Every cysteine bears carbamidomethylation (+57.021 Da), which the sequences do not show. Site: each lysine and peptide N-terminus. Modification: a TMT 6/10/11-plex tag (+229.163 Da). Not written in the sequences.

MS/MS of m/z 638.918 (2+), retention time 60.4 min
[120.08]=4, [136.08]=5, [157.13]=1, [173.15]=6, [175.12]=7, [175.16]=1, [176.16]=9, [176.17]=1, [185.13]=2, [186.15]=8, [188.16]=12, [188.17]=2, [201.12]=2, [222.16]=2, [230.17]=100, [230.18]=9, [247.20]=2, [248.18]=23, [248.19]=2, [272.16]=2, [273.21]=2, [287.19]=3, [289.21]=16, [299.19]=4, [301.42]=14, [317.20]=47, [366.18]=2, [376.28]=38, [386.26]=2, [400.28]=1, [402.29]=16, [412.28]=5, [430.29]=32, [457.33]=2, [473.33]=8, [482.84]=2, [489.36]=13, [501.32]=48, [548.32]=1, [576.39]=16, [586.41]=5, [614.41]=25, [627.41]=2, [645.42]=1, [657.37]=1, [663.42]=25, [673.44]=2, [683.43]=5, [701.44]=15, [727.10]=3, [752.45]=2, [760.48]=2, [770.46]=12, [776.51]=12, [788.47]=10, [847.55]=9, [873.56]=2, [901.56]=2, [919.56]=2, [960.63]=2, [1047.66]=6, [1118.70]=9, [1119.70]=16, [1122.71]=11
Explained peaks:
376.28  y1+ +K
489.36  y2+ +L
576.39  y3+ +S
663.42  y4+ +S
776.51  y5+ +L
847.55  y6+ +A
960.63  y7+ +L
317.20  b1+ +S
430.29  b2+ +L
501.32  b3+ +A
614.41  b4+ +L
701.44  b5+ +S
788.47  b6+ +S
901.56  b7+ +L
645.42  y4-H2O+
412.28  b2-H2O+
683.43  b5-H2O+
770.46  b6-H2O+
289.21  a1+
402.29  a2+
473.33  a3+
586.41  a4+
673.44  a5+
760.48  a6+
873.56  a7+
157.13  int. LA-CO
185.13  int. LA
201.12  int. LS
272.16  int. ALS
230.17  cleaved tag
Rank 1: SLALSSLK
Match probability: 0.99
Calculated monoisotopic mass: 1275.8168 Da; Cleavages seen: 7 of 7; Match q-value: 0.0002; Organism: Mus musculus

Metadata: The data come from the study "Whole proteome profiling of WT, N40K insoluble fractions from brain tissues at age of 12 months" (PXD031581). The biological source of the sample is Mus musculus. Conditions of this sample: run type: fraction series; material: hippocampus; time: 12 months of age; extract: RIPA-insoluble fraction (8 M urea, 2% SDS); tmt mix: wild type and N40K transgenic; fraction: 33. Enzyme used for proteolysis: trypsin. Data were collected with HCD fragmentation on Q Exactive HF.